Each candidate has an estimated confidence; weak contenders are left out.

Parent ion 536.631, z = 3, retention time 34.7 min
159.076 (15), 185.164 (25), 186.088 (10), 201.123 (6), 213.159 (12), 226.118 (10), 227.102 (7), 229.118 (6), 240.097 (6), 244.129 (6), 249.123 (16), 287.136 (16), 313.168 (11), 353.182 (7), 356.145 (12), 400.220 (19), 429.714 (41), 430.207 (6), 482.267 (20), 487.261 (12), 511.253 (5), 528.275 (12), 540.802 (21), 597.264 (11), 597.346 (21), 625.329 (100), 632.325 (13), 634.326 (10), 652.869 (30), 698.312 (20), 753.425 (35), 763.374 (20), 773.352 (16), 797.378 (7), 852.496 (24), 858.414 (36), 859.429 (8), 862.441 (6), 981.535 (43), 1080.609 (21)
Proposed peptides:
1) TGQQLVEVKPQGVN(-17.03)K [favoured]
Neutral mass: 1606.871 Da
Annotated peaks: 159.076 is b2 | 185.164 is int. LV-CO | 186.088 is int. GQ | 201.123 is int. VE-CO | 213.159 is int. LV | 226.118 is y2-H2O | 227.102 is y2-NH3 | 229.118 is int. VE | 244.129 is y2 | 287.136 is b3 | 313.168 is y6^2 | 400.220 is y4 | 482.267 is y9-H2O^2 | 511.253 is b5-NH3 | 528.275 is b5 | 540.802 is b10^2 | 597.346 is y11^2 | 625.329 is y6 | 652.869 is y12-NH3^2 | 753.425 is y7 | 852.496 is y8 | 981.535 is y9 | 1080.609 is b10

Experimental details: Organism(s): Arabidopsis thaliana. The proteins had been digested by trypsin.